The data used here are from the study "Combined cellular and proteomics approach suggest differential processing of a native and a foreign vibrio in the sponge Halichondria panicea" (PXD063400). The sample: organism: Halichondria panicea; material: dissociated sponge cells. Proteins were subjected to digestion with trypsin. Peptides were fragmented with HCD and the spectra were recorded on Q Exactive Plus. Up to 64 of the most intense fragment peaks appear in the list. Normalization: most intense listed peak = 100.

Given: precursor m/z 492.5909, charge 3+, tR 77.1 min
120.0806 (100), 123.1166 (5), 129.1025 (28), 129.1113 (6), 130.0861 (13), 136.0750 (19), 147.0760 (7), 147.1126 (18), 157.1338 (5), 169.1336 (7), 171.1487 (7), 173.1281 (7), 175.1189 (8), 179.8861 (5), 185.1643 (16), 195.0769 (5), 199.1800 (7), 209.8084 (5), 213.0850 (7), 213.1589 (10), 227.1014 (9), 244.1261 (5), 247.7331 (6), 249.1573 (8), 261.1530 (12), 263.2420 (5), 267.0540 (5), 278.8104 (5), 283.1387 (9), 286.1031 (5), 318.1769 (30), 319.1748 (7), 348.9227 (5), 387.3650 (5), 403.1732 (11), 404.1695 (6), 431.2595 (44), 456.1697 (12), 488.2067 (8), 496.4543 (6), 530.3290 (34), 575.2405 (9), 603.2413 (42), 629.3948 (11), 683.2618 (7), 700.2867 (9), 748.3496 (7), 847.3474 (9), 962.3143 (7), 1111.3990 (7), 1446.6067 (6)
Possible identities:
1) DPENFPFVVIGNK 0.50
2) DPENFPFVVLGNK 0.50
Mass alone cannot separate the I and L versions.
Measured neutral mass: 1474.751 Da
Fragment ions, assuming the first: 120.0806 = imm(F), 431.2595 = y4, 603.2413 = b5, 530.3290 = y5, 318.1769 = y3, 129.1025 = y1-H2O, 147.1126 = y1, 185.1643 = int VI-CO, 130.0861 = y1-NH3, 456.1697 = b4, 261.1530 = y2, 629.3948 = y6, 213.1589 = int VI, 847.3474 = b7, 227.1014 = int PE, 575.2405 = a5, 700.2867 = b6, 683.2618 = b6-NH3, 213.0850 = b2, 244.1261 = y2-NH3, 195.0769 = b2-H2O